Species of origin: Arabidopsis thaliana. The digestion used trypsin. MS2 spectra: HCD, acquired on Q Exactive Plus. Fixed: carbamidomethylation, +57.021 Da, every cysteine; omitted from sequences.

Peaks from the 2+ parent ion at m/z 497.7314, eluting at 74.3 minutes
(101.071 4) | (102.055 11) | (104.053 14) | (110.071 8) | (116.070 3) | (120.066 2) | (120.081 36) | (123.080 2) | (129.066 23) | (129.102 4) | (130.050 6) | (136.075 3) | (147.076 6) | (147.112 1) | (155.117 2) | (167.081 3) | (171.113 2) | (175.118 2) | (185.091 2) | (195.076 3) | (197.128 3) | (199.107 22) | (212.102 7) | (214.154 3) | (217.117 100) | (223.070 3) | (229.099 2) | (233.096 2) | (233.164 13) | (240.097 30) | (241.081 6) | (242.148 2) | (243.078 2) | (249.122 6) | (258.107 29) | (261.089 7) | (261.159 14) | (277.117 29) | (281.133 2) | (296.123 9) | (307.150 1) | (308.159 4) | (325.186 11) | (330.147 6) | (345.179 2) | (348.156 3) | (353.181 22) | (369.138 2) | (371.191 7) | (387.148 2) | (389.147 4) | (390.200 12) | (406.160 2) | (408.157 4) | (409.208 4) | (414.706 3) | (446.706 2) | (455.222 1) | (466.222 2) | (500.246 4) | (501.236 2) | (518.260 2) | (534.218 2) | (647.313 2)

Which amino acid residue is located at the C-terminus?
T, that is, threonine.

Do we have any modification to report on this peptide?
No, none to report.

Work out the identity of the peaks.
y1 120.07
y2 217.12
y3 348.16
b2 258.11
b3 371.19
b4 518.26
b5 647.31
y2-H2O 199.11
y3-H2O 330.15
b2-H2O 240.10
b2-NH3 241.08
b3-H2O 353.18
b4-H2O 500.25
b4-NH3 501.24
a1 102.06
int(QI-CO) 214.15
int(MP) 229.10
int(EM-CO) 233.10
int(IF-CO) 233.16
int(QI) 242.15
int(EM-H2O) 243.08
int(FE-CO) 249.12
int(EM) 261.09
int(IF) 261.16
int(FE) 277.12
int(IFE) 390.20
int(FEM) 408.16
imm(Q) 101.07
imm(M) 104.05
imm(F) 120.08

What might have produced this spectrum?
EQIFEMPT (confidence 99%)

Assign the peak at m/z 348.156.
The ion at m/z 348.156 is y3, corresponding to the last 3 residues (MPT), charge 1+.

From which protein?
Photosystem I reaction center subunit II-1, chloroplastic (psaD1, Q9S7H1), residues 107 to 114 (not unique: other genes encoding it, 2).

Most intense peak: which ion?
m/z 217.117 is y2: the last 2 residues (PT), charge 1+.